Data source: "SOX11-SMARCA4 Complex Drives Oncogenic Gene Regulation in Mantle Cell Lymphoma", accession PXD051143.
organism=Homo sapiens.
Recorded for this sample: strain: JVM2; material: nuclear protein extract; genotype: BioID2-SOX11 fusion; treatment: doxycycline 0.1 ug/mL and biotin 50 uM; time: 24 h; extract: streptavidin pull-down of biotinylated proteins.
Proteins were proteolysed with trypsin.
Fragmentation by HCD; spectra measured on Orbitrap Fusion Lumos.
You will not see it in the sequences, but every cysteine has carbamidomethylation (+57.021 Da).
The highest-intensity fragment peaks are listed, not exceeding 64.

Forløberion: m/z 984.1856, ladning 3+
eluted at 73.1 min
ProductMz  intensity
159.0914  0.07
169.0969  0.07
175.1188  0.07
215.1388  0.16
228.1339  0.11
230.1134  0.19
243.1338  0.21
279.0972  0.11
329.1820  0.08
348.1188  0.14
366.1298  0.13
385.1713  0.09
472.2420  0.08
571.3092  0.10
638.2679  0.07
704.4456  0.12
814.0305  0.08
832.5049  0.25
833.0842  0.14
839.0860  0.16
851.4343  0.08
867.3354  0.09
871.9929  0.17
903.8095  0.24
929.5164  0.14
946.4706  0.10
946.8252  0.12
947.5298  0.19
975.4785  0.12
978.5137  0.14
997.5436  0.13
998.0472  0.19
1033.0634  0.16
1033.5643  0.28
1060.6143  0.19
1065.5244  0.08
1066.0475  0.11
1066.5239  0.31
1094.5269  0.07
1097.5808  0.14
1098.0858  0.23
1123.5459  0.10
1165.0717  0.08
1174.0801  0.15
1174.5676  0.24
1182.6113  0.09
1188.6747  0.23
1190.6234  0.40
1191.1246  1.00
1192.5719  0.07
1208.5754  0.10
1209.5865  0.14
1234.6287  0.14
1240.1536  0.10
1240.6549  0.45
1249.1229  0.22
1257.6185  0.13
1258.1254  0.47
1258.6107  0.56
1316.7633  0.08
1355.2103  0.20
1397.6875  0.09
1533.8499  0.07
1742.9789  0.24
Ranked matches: {"LETQVWEAHNPLTDKQIDQFLVVAR": 0.99}
Calculated monoisotopic mass: 2949.5349 Da
Precursor error: +0.0 ppm
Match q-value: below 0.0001
Protein: Metastasis-associated protein MTA1 (MTA1, Q13330)
Neutral mass: 2949.535 Da
Residues whose order the peaks leave open: L1-E2, T3-Q4, P11-D14, F20-A24
What each peak is:
159.0914: Imm-W
175.1188: y1
215.1388: a2
243.1338: b2
329.1820: int TQV
472.2420: b4
571.3092: b5
704.4456: y6
832.5049: y7
871.9929: y15 2+
929.5164: y8-H2O
947.5298: y8
978.5137: p-NH3 3+
997.5436: y17 2+
998.0472: y17 2+ M+1
1033.0634: y18 2+
1033.5643: y18 2+ M+1
1060.6143: y9
1066.5239: a9
1094.5269: b9
1097.5808: y19 2+
1098.0858: y19 2+ M+1
1188.6747: y10
1190.6234: y20 2+
1191.1246: y20 2+ M+1
1208.5754: b10
1209.5865: b10 M+1
1240.1536: y21 2+
1316.7633: y11
1742.9789: y15